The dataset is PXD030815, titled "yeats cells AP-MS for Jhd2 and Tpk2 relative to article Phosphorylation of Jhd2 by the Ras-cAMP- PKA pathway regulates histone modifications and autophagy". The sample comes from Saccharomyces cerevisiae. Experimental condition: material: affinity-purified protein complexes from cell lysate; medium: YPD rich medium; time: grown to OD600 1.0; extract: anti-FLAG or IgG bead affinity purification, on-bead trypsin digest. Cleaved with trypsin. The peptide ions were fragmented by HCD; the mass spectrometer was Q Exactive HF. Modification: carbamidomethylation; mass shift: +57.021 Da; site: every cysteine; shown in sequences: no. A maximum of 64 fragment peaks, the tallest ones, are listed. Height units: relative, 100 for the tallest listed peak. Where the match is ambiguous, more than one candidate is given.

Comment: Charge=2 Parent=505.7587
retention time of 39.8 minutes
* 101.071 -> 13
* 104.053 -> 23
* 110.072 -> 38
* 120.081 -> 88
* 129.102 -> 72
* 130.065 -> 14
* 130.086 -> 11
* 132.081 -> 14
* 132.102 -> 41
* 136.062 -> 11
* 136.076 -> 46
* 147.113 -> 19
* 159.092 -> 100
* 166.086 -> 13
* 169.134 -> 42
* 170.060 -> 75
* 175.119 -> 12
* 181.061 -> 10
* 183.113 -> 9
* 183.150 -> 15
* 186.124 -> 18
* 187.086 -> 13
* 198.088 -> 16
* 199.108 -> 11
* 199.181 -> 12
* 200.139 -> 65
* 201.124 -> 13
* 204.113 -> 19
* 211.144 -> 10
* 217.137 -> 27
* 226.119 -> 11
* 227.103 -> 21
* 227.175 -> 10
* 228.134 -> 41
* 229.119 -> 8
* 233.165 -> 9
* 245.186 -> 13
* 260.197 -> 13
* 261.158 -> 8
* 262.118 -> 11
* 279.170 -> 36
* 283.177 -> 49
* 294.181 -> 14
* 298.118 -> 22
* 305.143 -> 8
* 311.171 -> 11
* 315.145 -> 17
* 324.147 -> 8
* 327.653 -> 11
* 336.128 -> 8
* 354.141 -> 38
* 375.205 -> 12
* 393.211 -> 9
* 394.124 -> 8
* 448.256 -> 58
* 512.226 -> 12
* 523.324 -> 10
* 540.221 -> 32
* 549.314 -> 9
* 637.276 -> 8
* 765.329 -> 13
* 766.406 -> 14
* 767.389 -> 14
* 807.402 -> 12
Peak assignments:
mz,ion
166.086,y1
294.181,y2
448.256,y4
315.145,b2
807.402,y7-NH3
298.118,b2-NH3
283.177,int. PGK
101.071,imm Q
120.081,imm F
159.092,imm W
Possible peptides:
1. WQFTPGKF	85%
Mods: none | Theoretical neutral mass: 1009.5022 Da | Mass error: +0.7 ppm | Share of listed intensity explained: 27% | Bonds covered: 4 of 7 | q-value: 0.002 | Species: Saccharomyces cerevisiae | Peptide ends: one end was not made by the enzyme | Residues the ladder does not order: W1-Q2, F3-T4, P5-G6